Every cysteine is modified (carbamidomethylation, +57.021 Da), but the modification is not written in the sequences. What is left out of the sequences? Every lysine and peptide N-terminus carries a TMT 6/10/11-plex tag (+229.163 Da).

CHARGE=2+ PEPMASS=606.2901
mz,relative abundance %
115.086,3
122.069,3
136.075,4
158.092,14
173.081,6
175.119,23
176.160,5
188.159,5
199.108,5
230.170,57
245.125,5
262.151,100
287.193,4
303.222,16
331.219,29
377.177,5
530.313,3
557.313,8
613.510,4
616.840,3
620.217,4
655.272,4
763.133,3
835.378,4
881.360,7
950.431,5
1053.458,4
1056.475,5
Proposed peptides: {"TPEYDDSR": "confident, 99%"}
Formula: C48[13C]4H79N12[15N]O20
Calculated monoisotopic mass: 1210.5669 Da
Precursor mass error: -1.0 ppm
Cleavages seen: 5 of 7
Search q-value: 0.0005
Protein match: Mitogen-activated protein kinase kinase kinase 2 (MAP3K2, Q9Y2U5)
Neutral mass: 1210.566 Da
Specificity: one end was not made by the enzyme
Fragment annotation: 175.12 = y1; 262.15 = y2; 377.18 = y3; 655.27 = y5; 881.36 = y7; 331.22 = b1; 557.31 = b3; 950.43 = b6; 158.09 = y1-NH3; 245.13 = y2-NH3; 303.22 = a1; 620.22 = PEYDD internal; 136.08 = imm Y; 230.17 = cleaved tag

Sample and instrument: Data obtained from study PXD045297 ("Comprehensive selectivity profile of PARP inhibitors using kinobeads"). This one is from Homo sapiens. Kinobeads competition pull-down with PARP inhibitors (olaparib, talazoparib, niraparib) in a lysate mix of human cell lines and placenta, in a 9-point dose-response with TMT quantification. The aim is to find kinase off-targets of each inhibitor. Conditions of this sample: material: lysate mix of HEK293, K-562, HepG2 cells and placenta; method: kinobeads pull-down, TMT labelled. Protease for the digest: trypsin.